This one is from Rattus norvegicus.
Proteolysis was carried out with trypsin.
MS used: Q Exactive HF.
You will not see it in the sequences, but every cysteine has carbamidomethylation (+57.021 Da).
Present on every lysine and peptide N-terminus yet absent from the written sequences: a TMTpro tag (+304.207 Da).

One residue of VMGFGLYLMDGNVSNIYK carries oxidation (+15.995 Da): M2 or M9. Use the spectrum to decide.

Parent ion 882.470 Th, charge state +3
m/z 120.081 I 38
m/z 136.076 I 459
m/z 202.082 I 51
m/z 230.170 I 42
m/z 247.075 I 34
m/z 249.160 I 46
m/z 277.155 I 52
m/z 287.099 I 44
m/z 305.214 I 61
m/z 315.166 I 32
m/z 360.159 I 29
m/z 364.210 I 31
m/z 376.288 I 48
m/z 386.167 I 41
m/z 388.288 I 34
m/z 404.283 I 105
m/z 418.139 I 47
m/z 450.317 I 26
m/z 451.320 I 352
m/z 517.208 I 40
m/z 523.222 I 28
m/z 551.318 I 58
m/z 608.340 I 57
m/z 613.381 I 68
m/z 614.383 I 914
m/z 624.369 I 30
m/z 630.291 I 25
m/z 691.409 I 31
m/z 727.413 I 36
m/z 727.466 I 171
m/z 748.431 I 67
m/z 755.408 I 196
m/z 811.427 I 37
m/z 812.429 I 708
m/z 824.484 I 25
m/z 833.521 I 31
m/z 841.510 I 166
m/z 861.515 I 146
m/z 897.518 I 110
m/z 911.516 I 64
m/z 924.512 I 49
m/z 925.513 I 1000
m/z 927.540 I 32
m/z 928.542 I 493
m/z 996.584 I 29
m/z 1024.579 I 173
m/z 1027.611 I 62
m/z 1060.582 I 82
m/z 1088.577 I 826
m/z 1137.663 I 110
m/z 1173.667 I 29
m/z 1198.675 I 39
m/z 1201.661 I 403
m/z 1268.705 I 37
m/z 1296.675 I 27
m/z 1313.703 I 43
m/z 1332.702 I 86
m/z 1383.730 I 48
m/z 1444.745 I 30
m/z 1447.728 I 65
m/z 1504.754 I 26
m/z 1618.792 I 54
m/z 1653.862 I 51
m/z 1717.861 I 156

site: M2 | peptide: VM(ox)GFGLYLMDGNVSNIYK. Placement on M2 fits b5 at 812.429, b6 at 925.513 and b7 at 1088.577; placement on M9 does not.

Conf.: confident
Assignments: 120.08 immonium F | 136.08 immonium Y | 202.08 internal-SN | 247.08 internal-MD | 249.16 internal-LY-CO | 277.16 internal-LY | 287.10 internal-DGN | 305.21 cleaved tag | 315.17 internal-SNI | 360.16 internal-LMD | 376.29 a1 | 386.17 internal-DGNV | 404.28 b1 | 418.14 internal-MDGN | 451.32 y1 | 523.22 internal-YLMD | 551.32 b2 | 608.34 b3 | 614.38 y2 | 691.41 b4-CH4SO | 727.41 a4 | 727.47 y3 | 748.43 b5-CH4SO | 755.41 b4 | 812.43 b5 | 824.48 y4-NH3 | 841.51 y4 | 861.52 b6-CH4SO | 897.52 a6 | 911.52 y5-NH3 | 925.51 b6 | 928.54 y5 | 1024.58 b7-CH4SO | 1027.61 y6 | 1060.58 a7 | 1088.58 b7 | 1137.66 b8-CH4SO | 1173.67 a8 | 1198.68 y8 | 1201.66 b8 | 1268.71 b9-CH4SO | 1296.68 y9-NH3 | 1313.70 y9 | 1332.70 b9 | 1383.73 b10-CH4SO | 1444.75 y10 | 1447.73 b10 | 1504.75 b11 | 1618.79 b12 | 1653.86 b13-CH4SO | 1717.86 b13